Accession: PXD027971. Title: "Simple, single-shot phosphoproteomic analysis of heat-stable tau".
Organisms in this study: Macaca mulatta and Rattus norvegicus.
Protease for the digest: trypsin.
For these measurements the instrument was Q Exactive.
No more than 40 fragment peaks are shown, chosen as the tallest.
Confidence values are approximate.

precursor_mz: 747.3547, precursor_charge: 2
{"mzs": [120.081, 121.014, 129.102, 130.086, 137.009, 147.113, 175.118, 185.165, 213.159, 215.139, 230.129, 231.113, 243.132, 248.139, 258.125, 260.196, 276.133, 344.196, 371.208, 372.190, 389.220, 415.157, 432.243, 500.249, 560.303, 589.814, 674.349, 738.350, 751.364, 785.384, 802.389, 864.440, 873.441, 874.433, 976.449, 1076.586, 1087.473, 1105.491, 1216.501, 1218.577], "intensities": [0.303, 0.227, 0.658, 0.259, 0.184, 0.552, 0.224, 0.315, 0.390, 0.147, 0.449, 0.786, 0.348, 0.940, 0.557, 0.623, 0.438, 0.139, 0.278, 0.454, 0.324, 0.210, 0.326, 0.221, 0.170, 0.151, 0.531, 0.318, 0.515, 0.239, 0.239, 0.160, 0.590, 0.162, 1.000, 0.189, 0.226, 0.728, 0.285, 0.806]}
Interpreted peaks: 147.113 y1, 260.196 y2, 432.243 y4, 560.303 y5, 674.349 y6, 873.441 y8, 976.449 y9, 1105.491 y10, 1218.577 y11, 276.133 b2, 389.220 b3, 129.102 y1-H2O, 130.086 y1-NH3, 785.384 y7-NH3, 1087.473 y10-H2O, 258.125 b2-H2O, 371.208 b3-H2O, 372.190 b3-NH3, 500.249 b4-H2O, 1216.501 b11-H2O, 248.139 a2, 738.350 precursor-H2O²⁺, 215.139 int LE-CO, 243.132 int LE, 415.157 int NQGD, 120.081 Imm-F
Assignment: QFLECAQNQGDIK
Chance of being right: 0.99
Mods: none
Elemental formula: C63H100N18O22S
Monoisotopic mass: 1492.6980 Da
Precursor error: -2.1 ppm
Intensity explained: 74%
Observed mass: 1492.695 Da
Stretches of unproven order: Q1-F2, A6-Q7, G10-D11